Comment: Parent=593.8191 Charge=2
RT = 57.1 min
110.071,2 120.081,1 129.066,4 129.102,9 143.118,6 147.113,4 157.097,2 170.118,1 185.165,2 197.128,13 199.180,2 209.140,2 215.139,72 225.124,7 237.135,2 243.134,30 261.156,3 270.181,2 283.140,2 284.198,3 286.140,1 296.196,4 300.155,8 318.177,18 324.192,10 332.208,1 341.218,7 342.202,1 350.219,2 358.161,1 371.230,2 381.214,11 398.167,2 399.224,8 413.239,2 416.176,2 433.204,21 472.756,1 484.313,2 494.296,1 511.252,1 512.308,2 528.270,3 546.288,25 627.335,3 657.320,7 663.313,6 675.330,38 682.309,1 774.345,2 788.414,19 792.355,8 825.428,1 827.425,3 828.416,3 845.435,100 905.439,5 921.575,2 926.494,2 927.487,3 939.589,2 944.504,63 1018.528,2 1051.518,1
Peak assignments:
- 147.113: y1 +K
- 261.156: y2 +N
- 318.177: y3 +G
- 433.204: y4 +D
- 546.288: y5 +I
- 675.330: y6 +E
- 788.414: y7 +L
- 845.435: y8 +G
- 944.504: y9 +V
- 472.756: y9^2
- 243.134: b2 +EI
- 342.202: b3 +V
- 399.224: b4 +G
- 512.308: b5 +L
- 129.102: y1-H2O
- 416.176: y4-NH3
- 657.320: y6-H2O
- 827.425: y8-H2O
- 828.416: y8-NH3
- 927.487: y9-NH3
- 225.124: b2-H2O
- 324.192: b3-H2O
- 381.214: b4-H2O
- 494.296: b5-H2O
- 215.139: a2
- 371.230: a4
- 484.313: a5
- 157.097: int. VG
- 270.181: int. IVG
- 286.140: int. IDG
- 300.155: int. GLE
- 358.161: int. EID
- 413.239: int. GLEI
Rank 1: EIVGLEIDGNK
Posterior probability: 0.99
Chemical formula: C51H87N13O19 | Precursor error: -0.4 ppm | Explained intensity: 83% | Cleavages seen: 9 of 10 | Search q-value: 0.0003 | Order not shown by the fragments: E1-I2

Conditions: The digesting enzyme was trypsin. The instrument in this experiment was Orbitrap Exploris 480.